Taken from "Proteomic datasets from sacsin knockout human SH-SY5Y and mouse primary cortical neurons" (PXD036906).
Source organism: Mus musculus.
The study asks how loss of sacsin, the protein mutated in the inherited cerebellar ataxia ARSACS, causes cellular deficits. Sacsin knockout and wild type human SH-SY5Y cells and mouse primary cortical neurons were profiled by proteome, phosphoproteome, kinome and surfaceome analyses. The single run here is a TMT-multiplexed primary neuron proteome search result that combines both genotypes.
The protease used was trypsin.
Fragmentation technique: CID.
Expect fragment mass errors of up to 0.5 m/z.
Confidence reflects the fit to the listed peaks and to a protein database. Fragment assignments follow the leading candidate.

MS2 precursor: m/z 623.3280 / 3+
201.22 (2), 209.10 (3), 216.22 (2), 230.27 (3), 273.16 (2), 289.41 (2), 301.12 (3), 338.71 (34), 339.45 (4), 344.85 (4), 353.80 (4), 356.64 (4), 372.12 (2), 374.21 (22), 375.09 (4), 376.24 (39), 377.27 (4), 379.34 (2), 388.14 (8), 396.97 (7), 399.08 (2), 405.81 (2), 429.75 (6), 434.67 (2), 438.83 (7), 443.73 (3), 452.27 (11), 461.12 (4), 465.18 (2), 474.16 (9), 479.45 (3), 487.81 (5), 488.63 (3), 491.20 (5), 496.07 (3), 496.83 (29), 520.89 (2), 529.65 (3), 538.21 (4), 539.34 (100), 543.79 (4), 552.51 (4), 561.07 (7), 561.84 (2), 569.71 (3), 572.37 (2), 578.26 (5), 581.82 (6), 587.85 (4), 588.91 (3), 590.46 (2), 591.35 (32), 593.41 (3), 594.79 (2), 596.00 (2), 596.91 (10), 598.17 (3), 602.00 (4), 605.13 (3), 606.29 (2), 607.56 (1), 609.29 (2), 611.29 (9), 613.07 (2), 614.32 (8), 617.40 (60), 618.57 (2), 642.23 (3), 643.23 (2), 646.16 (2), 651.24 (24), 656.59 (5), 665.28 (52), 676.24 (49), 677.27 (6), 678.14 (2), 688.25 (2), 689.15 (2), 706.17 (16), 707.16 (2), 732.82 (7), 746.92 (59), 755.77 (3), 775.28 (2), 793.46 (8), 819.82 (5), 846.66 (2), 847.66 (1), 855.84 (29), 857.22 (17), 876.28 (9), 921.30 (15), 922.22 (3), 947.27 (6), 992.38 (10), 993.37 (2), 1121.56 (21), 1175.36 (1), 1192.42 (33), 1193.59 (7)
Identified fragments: 539.34 = y2, 617.40 = precursor-H2O^3, 746.92 = b11^2, 665.28 = b10^2, 676.24 = y3, 376.24 = y1, 338.71 = y3^2, 1192.42 = b9, 496.83 = b7^2, 374.21 = y4^2, 1121.56 = b8, 706.17 = b4, 921.30 = b6, 452.27 = b6-H2O^2, 596.91 = b9^2, 992.38 = b7, 876.28 = y5, 474.16 = y6^2 or b2-NH3, 793.46 = b5, 1193.59 = b9 M+1, 581.82 = y8^2, 677.27 = y3 M+1, 947.27 = y6, 491.20 = b2, 578.26 = b3, 538.21 = y7^2, 461.12 = b6^2, 922.22 = b6 M+1, 775.28 = b5-H2O, 707.16 = b4 M+1, 993.37 = b7 M+1
Suggested sequence: [TMT6plex]-FNSQSQAEAHYK[TMT6plex]
Probability correct: 99%
Could also be: none
Modifications: a TMT 6/10/11-plex tag on the N-terminus and a TMT 6/10/11-plex tag on K12
Molecular formula: C77[13C]8H128N20[15N]2O25
Calculated monoisotopic mass: 1866.9630 Da
Share of listed intensity explained: 67%
Bond coverage: 10 of 11
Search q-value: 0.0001
Observed mass: 1866.962 Da